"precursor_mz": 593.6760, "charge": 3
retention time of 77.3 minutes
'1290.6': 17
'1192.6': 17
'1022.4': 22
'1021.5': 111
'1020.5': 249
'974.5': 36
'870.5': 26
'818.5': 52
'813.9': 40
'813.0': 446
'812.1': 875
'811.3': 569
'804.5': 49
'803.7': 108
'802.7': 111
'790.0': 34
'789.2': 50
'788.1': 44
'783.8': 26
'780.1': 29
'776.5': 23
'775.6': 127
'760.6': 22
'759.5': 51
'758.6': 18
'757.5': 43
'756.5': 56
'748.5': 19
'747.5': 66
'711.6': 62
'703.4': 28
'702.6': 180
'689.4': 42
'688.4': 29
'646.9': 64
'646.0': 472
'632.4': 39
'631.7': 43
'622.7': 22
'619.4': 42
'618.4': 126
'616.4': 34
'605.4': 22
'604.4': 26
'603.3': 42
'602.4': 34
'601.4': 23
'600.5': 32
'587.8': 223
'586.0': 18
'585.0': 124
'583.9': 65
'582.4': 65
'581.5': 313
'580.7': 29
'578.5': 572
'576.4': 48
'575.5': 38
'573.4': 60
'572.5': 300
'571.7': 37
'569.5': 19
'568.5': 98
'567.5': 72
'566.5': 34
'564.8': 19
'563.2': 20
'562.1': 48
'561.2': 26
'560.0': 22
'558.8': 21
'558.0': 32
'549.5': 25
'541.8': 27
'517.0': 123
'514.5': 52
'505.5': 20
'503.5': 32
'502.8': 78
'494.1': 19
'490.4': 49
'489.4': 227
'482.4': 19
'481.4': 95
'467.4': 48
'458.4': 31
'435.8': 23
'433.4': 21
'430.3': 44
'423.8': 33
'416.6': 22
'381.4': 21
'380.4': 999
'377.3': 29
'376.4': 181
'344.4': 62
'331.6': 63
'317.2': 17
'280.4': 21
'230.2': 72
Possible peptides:
1. (tmt)-K(tmt)GDSS(fo)AEELK(tmt) - 0.80
2. (tmt)-K(tmt)GDS(fo)SAEELK(tmt) - 0.05
Source protein: Large ribosomal subunit protein eL13 (RPL13, P26373) | Residues: 136-145
Annotation, taking the likeliest candidate: 376.4 y1, 377.3 y1 isotope, 380.4 b3^2+, 467.4 y6^2+, 481.4 b5^2+, 489.4 y2, 490.4 y2 isotope, 517.0 b6^2+, 568.5 y8^2+, 572.5 b7-H2O^2+, 581.5 b7^2+, 600.5 y3-H2O, 616.4 a2, 618.4 y3, 619.4 y3 isotope, 646.0 b8^2+, 702.6 b9^2+, 747.5 y4, 748.5 y4 isotope, 759.5 b3, 760.6 b3 isotope, 818.5 y5, 1020.5 y7, 1021.5 y7 isotope, 1192.6 y9, 1290.6 b8

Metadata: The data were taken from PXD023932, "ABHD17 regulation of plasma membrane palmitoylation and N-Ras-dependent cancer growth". Organism(s): Homo sapiens. Sample conditions: strain: OCI-AML3; material: cells. Digestion enzyme: trypsin. The data were collected using CID fragmentation. Fragment masses are of low resolution, good to about 0.5 m/z.